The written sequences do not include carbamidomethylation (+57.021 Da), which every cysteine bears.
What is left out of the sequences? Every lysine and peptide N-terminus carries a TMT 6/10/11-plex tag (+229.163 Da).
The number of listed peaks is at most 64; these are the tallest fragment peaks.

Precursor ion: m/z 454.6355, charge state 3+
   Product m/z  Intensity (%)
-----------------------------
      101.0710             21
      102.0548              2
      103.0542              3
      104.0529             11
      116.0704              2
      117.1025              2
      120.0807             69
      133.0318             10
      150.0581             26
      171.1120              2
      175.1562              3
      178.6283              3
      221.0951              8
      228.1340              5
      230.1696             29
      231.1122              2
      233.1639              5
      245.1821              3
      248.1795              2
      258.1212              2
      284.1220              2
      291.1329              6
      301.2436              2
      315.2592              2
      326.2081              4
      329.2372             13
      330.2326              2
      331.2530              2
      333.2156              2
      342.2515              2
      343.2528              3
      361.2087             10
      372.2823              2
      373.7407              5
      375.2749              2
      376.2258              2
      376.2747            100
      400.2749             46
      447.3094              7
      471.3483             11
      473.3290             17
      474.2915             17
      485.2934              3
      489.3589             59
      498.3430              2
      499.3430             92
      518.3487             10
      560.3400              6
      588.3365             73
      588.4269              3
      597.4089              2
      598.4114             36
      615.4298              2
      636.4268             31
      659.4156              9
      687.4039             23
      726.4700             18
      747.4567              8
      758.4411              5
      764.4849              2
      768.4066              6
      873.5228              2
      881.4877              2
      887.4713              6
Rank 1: VAVVQFIK
Certainty: 0.99
Chemical formula: C60[13C]8H114N12[15N]2O14; Monoisotopic mass: 1360.8848 Da; Error: -0.1 ppm; Precursor neutral mass: 1360.885 Da; Stretches of unproven order: none
Peaks accounted for:
376.2747	y1+
499.3430	b3+
120.0807	imm. F
489.3589	y2+
400.2749	b2+
598.4114	b4+
636.4268	y3+
230.1696	tag ion
101.0710	imm. Q
726.4700	b5+
329.2372	b1+
471.3483	a3+
747.4567	y4-NH3+
228.1340	internal-VQ
245.1821	y2++
372.2823	a2+
301.2436	a1+
764.4849	y4+
171.1120	internal-AV

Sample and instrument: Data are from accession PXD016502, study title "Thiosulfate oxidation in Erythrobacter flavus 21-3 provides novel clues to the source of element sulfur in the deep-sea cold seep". The material is from Qipengyuania flava. Recorded for this sample: strain: 21-3; genome: CP032228; material: cells; genotype: wild type; medium: 2216E marine broth in artificial seawater. The peptides result from digestion with trypsin. Acquisition: HCD on Q Exactive Plus.